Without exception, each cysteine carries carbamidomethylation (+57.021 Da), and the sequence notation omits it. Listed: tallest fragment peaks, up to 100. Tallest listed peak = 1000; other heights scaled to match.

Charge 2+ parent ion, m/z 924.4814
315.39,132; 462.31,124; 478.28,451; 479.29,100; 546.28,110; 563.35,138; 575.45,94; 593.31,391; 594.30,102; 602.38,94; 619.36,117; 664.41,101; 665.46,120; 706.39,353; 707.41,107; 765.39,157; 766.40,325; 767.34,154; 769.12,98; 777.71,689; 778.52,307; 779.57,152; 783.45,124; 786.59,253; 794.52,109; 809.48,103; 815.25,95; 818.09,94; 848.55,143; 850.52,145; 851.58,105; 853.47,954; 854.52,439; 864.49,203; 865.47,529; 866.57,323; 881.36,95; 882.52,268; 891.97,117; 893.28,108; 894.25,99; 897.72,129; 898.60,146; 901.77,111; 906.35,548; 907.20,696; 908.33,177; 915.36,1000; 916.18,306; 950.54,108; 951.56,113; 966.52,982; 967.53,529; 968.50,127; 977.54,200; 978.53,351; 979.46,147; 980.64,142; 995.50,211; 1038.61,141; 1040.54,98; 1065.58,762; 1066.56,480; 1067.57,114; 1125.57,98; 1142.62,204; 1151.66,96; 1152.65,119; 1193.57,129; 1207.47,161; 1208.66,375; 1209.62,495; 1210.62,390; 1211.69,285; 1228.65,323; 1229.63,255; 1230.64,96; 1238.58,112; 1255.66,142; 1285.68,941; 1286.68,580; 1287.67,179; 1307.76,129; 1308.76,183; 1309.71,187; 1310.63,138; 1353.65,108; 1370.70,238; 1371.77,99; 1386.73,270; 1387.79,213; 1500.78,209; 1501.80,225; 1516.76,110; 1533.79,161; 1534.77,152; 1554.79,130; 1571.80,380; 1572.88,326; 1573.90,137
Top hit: YIANTGYVIFLDYPAK
Probability correct: 99%
Alternative assignments: none
Theoretical neutral mass: 1846.9505 Da | Precursor mass error: -1.2 ppm | Share of listed intensity explained: 60% | Bonds covered: 12 of 15 | Order not fixed by the main ion series: Y1-I2, P14-K16
Identified fragments: 915.36 is precursor-H2O²⁺, 966.52 is y8, 853.47 is y7, 1285.68 is y11, 1065.58 is y9, 1286.68 is y11+i, 967.53 is y8+i, 1066.56 is y9+i, 478.28 is y4, 854.52 is y7+i, 593.31 is y5, 1571.80 is y14, 706.39 is y6, 978.53 is b9-NH3, 1572.88 is y14+i, 766.40 is b7-NH3, 1228.65 is y10, 1386.73 is y12, 882.52 is b8, 1229.63 is y10+i, 786.59 is y14²⁺, 1370.70 is b12, 1501.80 is y13+i, 1387.79 is y12+i, 995.50 is b9, 1500.78 is y13, 1142.62 is b10, 864.49 is b8-H2O, 977.54 is b9-H2O, 1533.79 is b13, 765.39 is b7-H2O, 767.34 is b7-NH3+i, 1534.77 is b13+i, 979.46 is b9-NH3+i, 1255.66 is b11, 563.35 is b5, 1554.79 is y14-NH3, 462.31 is b4, 783.45 is b7, 1238.58 is b11-NH3, 1516.76 is b13-NH3, 546.28 is b5-NH3, 1353.65 is b12-NH3, 707.41 is y6+i, 594.30 is y5+i, 479.29 is y4+i, 1371.77 is b12+i, 1125.57 is b10-NH3, 602.38 is b6-H2O

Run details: Taxonomy: Magallana gigas. Sample conditions: material: gill mitochondria; extract: phosphoprotein-enriched mitochondrial proteins. The enzyme used for digestion was trypsin. Fragment masses are of low resolution, good to about 0.5 m/z.